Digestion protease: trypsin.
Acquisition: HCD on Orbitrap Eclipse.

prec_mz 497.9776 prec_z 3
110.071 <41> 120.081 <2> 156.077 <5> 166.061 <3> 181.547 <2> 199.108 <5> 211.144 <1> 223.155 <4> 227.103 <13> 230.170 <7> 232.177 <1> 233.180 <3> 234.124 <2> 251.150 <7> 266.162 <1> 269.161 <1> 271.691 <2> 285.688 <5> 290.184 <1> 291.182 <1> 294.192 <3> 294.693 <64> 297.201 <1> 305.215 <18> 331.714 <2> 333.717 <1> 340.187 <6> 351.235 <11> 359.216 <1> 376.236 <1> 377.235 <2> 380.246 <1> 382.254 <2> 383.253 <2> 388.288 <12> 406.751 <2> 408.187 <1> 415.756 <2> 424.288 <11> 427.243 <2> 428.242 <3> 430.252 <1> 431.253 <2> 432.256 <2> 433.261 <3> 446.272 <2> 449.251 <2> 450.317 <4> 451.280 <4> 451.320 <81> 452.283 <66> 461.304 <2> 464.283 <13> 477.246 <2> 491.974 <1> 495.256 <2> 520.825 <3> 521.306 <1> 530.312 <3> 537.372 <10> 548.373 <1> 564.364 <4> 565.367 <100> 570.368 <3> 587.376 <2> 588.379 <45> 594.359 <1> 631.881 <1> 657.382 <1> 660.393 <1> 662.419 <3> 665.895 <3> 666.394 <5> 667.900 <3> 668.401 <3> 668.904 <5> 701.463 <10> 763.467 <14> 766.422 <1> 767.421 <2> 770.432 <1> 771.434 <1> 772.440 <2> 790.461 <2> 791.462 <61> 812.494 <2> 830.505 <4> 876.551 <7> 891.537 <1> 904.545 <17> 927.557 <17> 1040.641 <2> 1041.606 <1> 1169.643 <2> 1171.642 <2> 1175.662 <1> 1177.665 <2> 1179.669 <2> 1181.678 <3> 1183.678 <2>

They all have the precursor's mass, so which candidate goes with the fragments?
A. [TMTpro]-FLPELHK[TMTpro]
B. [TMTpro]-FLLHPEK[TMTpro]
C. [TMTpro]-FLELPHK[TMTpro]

A ([TMTpro]-FLPELHK[TMTpro]). Matches (b and y ions) = 18 for A, 9 for B and 12 for C.

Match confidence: 99%
Peak annotations: 451.32 -> y(1), 588.38 -> y(2), 294.69 -> y(2)^2, 701.46 -> y(3), 351.24 -> y(3)^2, 830.51 -> y(4), 415.76 -> y(4)^2, 927.56 -> y(5), 464.28 -> y(5)^2, 1040.64 -> y(6), 520.83 -> y(6)^2, 452.28 -> b(1), 565.37 -> b(2), 662.42 -> b(3), 791.46 -> b(4), 904.55 -> b(5), 1041.61 -> b(6), 521.31 -> b(6)^2, 570.37 -> y(2)-H2O, 812.49 -> y(4)-H2O, 406.75 -> y(4)-H2O^2, 424.29 -> a(1), 537.37 -> a(2), 763.47 -> a(4), 876.55 -> a(5), 491.97 -> precursor-H2O^3, 199.11 -> internal PE-CO, 211.14 -> internal LP, 223.16 -> internal LH-CO, 227.10 -> internal PE, 251.15 -> internal LH, 340.19 -> internal LPE, 477.25 -> internal PELH, 110.07 -> Imm-H, 120.08 -> Imm-F, 305.22 -> whole tag